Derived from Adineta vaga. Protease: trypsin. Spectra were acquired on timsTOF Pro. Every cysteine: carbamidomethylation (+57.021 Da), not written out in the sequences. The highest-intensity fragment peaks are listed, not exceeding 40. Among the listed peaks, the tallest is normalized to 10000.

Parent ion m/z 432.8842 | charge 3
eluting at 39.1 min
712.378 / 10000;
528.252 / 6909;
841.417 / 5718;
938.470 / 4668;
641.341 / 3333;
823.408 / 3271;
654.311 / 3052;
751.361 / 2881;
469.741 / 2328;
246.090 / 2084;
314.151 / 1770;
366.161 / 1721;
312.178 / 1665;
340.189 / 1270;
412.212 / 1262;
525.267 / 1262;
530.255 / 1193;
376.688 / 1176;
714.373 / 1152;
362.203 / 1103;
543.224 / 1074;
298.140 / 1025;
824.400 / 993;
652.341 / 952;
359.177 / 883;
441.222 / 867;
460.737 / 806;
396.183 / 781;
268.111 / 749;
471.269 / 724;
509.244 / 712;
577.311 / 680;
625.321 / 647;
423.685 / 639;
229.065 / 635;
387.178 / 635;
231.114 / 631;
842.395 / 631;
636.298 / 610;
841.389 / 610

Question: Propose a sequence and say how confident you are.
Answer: MNIPEALSEHR, secure

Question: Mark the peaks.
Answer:
ion	m/z
y2 +HR	312.178
y3 +E	441.222
y4 +S	528.252
y5 +L	641.341
y6 +A	712.378
y7 +E	841.417
y8 +P	938.470
y8^2	469.741
b2 +MN	246.090
b3 +I	359.177
y7-H2O	823.408
y7-NH3	824.400
y7-H2O^2	412.212
y8-H2O^2	460.737
b2-NH3	229.065
int(PEA)	298.140
int(IPE)	340.189

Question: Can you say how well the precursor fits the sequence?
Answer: The computed m/z is 432.8837; the error is therefore +1.2 ppm.